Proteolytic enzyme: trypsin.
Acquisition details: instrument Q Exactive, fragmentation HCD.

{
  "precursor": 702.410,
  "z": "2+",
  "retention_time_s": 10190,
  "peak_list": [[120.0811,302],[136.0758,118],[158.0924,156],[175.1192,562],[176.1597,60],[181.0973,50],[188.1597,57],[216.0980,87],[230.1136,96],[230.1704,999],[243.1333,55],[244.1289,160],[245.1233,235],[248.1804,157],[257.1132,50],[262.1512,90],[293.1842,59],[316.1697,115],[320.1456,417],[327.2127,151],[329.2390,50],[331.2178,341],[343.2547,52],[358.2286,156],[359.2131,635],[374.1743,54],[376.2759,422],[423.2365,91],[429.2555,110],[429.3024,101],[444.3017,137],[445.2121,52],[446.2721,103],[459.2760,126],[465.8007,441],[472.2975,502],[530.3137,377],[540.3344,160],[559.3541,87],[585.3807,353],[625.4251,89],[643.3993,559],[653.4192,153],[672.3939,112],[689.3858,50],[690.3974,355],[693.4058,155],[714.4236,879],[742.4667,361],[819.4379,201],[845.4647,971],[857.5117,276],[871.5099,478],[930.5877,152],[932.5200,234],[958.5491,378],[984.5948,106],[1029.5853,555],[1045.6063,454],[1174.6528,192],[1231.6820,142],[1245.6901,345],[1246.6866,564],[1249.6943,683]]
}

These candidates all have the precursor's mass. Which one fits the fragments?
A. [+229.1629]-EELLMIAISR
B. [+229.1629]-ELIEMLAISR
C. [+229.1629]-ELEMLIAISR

B, i.e. [+229.1629]-ELIEMLAISR. Matched ions (b and y): 11 for A, 15 for B and 11 for C.

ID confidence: 99%
Peak identities: 175.1192 (y1), 262.1512 (y2), 446.2721 (y4), 559.3541 (y5), 690.3974 (y6), 819.4379 (y7), 932.5200 (y8), 1045.6063 (y9), 359.2131 (b1), 472.2975 (b2), 585.3807 (b3), 714.4236 (b4), 845.4647 (b5), 958.5491 (b6), 1029.5853 (b7), 158.0924 (y1-NH3), 245.1233 (y2-NH3), 331.2178 (a1), 444.3017 (a2), 693.4058 (precursor-H2O++), 243.1333 (int. IE), 316.1697 (int. MLA), 374.1743 (int. IEM), 429.2555 (int. MLAI), 445.2121 (int. EMLA), 230.1704 (cleaved tag)